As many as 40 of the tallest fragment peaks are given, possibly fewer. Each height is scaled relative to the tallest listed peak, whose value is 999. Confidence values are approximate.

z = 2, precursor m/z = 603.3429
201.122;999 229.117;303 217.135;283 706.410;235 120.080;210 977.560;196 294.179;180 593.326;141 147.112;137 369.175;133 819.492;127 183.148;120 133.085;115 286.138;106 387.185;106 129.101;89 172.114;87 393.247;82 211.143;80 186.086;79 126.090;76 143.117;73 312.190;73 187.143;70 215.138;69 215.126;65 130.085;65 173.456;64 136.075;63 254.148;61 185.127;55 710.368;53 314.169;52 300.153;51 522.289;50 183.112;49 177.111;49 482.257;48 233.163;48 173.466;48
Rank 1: DLGTIIAEVFK
Match confidence: high
PTMs: none | Chemical formula: C56H92N12O17 | Precursor error: +0.8 ppm | Explained intensity: 70% | Neutral mass: 1204.671 Da
Matched peaks:
201.122,a2+
229.117,b2+
706.410,y6+
120.080,Imm-F
977.560,y9+
294.179,y2+
593.326,y5+
147.112,y1+
369.175,b4-H2O+
819.492,y7+
286.138,b3+
387.185,b4+
129.101,y1-H2O+
393.247,y3+
187.143,internal TI-CO
215.138,internal TI
130.085,y1-NH3+
185.127,internal IA
314.169,internal IAE
300.153,internal AEV
522.289,y4+
482.257,b5-H2O+

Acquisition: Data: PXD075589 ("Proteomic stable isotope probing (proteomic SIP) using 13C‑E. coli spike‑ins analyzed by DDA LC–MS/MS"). Benchmarking of proteomic stable isotope probing: peptides from E. coli grown with defined 13C enrichment (2%, 5%, 50%) were spiked into mouse fecal microbiome peptides at 10:1 or 100:1 ratios, in triplicate. The aim was to assess detection and atom% quantification of labeled peptides in a complex community background. Experimental condition: organism: mouse gut microbiome with Escherichia coli spike-in; material: feces peptides spiked with E. coli peptides; treatment: 13C-labeled E. coli peptide spike-in; dose: 50 atom% 13C. The peptides come from proteins digested with trypsin. How were the spectra acquired? On Orbitrap Fusion, using HCD.